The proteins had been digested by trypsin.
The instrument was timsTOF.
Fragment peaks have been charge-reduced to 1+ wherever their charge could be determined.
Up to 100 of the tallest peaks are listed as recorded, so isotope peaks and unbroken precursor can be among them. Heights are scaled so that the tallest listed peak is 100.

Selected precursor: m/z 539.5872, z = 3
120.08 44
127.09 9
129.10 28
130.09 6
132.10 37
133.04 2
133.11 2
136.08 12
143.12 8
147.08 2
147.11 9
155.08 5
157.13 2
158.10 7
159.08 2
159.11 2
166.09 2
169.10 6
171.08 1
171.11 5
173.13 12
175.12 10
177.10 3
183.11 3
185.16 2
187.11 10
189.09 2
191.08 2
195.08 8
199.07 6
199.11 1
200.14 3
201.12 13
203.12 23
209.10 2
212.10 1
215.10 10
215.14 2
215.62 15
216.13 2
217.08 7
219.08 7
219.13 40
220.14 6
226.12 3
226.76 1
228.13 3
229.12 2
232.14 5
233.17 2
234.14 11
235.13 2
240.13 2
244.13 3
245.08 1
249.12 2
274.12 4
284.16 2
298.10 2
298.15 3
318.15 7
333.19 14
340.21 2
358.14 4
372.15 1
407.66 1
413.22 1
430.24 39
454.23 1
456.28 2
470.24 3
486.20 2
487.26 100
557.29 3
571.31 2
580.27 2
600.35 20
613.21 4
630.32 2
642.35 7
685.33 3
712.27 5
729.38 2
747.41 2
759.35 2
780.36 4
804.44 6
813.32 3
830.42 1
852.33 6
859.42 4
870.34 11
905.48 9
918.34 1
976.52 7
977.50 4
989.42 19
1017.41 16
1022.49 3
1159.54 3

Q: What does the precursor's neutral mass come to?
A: Evaluating 3 × (m/z − 1.00728) gives 1615.740 Da.

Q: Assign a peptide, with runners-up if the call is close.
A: VDEC(+57.02)HATGFLGPTGR (very strong)

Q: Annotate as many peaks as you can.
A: {"487.26": "y5+", "120.08": "imm. F", "430.24": "y4+", "600.35": "y6+", "989.42": "a9+", "1017.41": "b9+", "215.62": "y4++", "333.19": "y3+", "870.34": "b8+", "175.12": "y1+", "215.10": "b2+", "187.11": "a2+", "905.48": "y9+", "127.09": "internal-GP-CO", "143.12": "internal-LG-CO", "976.52": "y10+", "217.08": "internal-DE-CO", "852.33": "b8-H2O+", "804.44": "y8+", "712.27": "b6+", "171.11": "internal-LG", "155.08": "internal-GP", "232.14": "y2+", "470.24": "y5-NH3+", "813.32": "b7+", "557.29": "y11++", "244.13": "y5++", "133.04": "imm. C(cam)", "235.13": "y5-H2O++", "159.08": "internal-TG", "759.35": "y14++", "298.10": "internal-C(+57.02)H", "209.10": "internal-HA", "747.41": "y7+", "413.22": "y4-NH3+", "245.08": "internal-DE", "199.11": "internal-PT"}

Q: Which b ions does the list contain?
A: b2, b6, b7, b8 and b9.

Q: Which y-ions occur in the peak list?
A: y1, y2, y3, y4, y5, y6, y7, y8, y9, y10, y11 and y14.

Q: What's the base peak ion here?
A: m/z: 487.26 | Ion: y5+ | Description: the last 5 residues (GPTGR), charge 1+

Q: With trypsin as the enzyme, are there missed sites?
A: No.